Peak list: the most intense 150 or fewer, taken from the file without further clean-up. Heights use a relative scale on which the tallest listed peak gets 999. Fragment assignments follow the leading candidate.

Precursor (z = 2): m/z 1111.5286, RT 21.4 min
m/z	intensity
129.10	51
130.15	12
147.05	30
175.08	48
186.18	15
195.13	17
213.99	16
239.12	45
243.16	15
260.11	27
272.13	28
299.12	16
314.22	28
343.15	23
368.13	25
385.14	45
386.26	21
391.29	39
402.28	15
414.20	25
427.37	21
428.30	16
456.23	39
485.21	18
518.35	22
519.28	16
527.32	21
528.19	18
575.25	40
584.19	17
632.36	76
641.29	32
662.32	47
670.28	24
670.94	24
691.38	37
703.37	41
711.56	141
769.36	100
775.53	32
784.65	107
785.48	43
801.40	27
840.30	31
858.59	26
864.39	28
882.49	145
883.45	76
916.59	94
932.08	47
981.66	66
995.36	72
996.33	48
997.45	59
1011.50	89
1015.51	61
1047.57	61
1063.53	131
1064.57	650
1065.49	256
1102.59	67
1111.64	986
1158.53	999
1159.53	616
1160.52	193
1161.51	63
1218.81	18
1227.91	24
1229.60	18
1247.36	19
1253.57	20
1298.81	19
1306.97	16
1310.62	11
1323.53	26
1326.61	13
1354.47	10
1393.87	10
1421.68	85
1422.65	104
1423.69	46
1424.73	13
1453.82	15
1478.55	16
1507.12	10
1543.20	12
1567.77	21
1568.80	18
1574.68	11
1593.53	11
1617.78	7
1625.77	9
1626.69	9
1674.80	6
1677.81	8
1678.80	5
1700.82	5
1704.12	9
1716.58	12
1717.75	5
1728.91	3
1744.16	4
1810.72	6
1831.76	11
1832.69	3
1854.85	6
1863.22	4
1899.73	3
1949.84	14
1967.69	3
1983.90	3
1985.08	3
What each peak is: y1 +K = 147.05; y2 +I = 260.11; y3 +M = 391.29; b2 +TH = 239.12; b3 +E = 368.13; b7 = 769.36; b8 +A = 840.30; b16(2+) = 916.59; y1-H2O = 129.10; a6 = 670.28; parent-H2O(2+) = 1102.59
Top candidate: THEQTTAAERQTTFNDMIK
Conf.: probable
PTMs: none | Theoretical neutral mass: 2221.0433 Da | Bond coverage: 7 of 18 | Residues the ladder does not order: T1-H2, Q4-A7, E9-D16

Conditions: The proteins had been digested by trypsin. These are HCD spectra acquired on Orbitrap Fusion. MS2 resolution: low (0.5 m/z tolerance).